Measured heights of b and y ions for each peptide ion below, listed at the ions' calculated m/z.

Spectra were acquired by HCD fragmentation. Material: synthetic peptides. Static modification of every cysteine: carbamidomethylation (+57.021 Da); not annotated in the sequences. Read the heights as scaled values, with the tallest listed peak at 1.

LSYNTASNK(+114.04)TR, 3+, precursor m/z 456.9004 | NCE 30
175.119 | 0.100 (y1) / 201.123 | 0.180 (b2) / 259.656 | 0.020 (y3 2+) / 276.167 | 0.280 (y2) / 316.677 | 0.020 (y4 2+) / 360.193 | 0.050 (y5 2+)
395.712 | 0.020 (y6 2+) / 446.236 | 0.080 (y7 2+) / 478.230 | 0.040 (b4) / 503.257 | 0.070 (y8 2+) / 518.305 | 0.200 (y3) / 579.277 | 0.070 (b5)
584.789 | 0.040 (y9 2+) / 628.305 | 0.070 (y10 2+) / 632.347 | 0.320 (y4) / 650.314 | 0.030 (b6) / 719.379 | 1.000 (y5) / 790.417 | 0.450 (y6)
891.464 | 0.360 (y7) / 1005.507 | 0.180 (y8)

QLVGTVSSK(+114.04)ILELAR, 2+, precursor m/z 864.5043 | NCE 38
175.119 | 0.240 (y1) / 242.150 | 0.390 (b2) / 246.156 | 0.100 (y2) / 341.218 | 0.190 (b3) / 359.240 | 0.250 (y3) / 488.283 | 0.170 (y4)
601.367 | 0.240 (y5) / 714.451 | 0.250 (y6) / 956.589 | 0.170 (y7) / 1043.621 | 0.320 (y8) / 1130.653 | 1.000 (y9) / 1229.721 | 0.350 (y10)
1330.769 | 0.210 (y11) / 1369.769 | 0.060 (b12) / 1387.790 | 0.740 (y12) / 1486.859 | 0.400 (y13)

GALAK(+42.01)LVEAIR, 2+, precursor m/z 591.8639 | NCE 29
129.066 | 0.020 (b2) / 175.119 | 0.190 (y1) / 242.150 | 0.540 (b3) / 288.203 | 0.080 (y2) / 313.187 | 0.190 (b4) / 359.240 | 0.180 (y3)
435.774 | 0.170 (y7 2+) / 471.293 | 0.130 (y8 2+) / 483.293 | 0.210 (b5) / 488.283 | 0.360 (y4) / 527.835 | 0.170 (y9 2+) / 587.351 | 0.670 (y5)
596.377 | 0.110 (b6) / 695.445 | 0.040 (b7) / 700.435 | 1.000 (y6) / 824.488 | 0.020 (b8) / 870.541 | 0.660 (y7) / 895.525 | 0.030 (b9)
941.578 | 0.550 (y8) / 1054.662 | 0.050 (y9)

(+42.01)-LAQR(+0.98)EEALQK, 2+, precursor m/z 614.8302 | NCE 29
147.113 | 0.470 (y1) / 227.139 | 0.500 (b2) / 275.171 | 0.340 (y2) / 355.198 | 0.110 (b3) / 388.255 | 0.290 (y3) / 459.293 | 0.370 (y4)
501.764 | 0.110 (y8 2+) / 537.283 | 0.150 (y9 2+) / 588.335 | 0.310 (y5) / 717.378 | 1.000 (y6) / 874.463 | 0.550 (y7) / 1002.521 | 0.110 (y8)

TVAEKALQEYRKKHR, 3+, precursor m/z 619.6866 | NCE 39
175.119 | 0.720 (y1) / 201.123 | 0.570 (b2) / 272.160 | 0.120 (b3) / 312.178 | 0.100 (y2) / 362.738 | 0.010 (y5 2+) / 440.273 | 0.070 (y3)
444.270 | 0.250 (y6 2+) / 508.791 | 0.050 (y7 2+) / 568.368 | 0.130 (y4) / 572.820 | 0.120 (y8 2+) / 600.335 | 0.020 (b6) / 629.362 | 0.290 (y9 2+)
664.881 | 0.740 (y10 2+) / 713.419 | 0.020 (b7) / 728.928 | 0.570 (y11 2+) / 793.450 | 0.310 (y12 2+) / 828.968 | 1.000 (y13 2+) / 878.502 | 0.050 (y14 2+)
887.532 | 0.040 (y6) / 1144.633 | 0.010 (y8) / 1328.755 | 0.020 (y10)

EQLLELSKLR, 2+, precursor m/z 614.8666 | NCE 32
175.119 | 0.140 (y1) / 258.108 | 0.610 (b2) / 288.203 | 0.090 (y2) / 308.711 | 0.010 (y5 2+) / 371.193 | 0.280 (b3) / 373.232 | 0.040 (y6 2+)
416.298 | 0.090 (y3) / 429.774 | 0.120 (y7 2+) / 484.277 | 0.040 (b4) / 486.316 | 0.230 (y8 2+) / 503.330 | 0.400 (y4) / 550.345 | 0.050 (y9 2+)
613.319 | 0.030 (b5) / 616.414 | 0.630 (y5) / 745.457 | 1.000 (y6) / 858.541 | 0.850 (y7) / 971.625 | 0.690 (y8) / 1054.614 | 0.010 (b9)

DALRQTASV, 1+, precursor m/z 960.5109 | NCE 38
187.071 | 0.470 (b2) / 205.118 | 0.180 (y2) / 300.155 | 0.390 (b3) / 456.257 | 0.600 (b4) / 584.315 | 0.100 (b5) / 661.363 | 0.140 (y6)
843.432 | 0.190 (b8) / 845.484 | 1.000 (y8)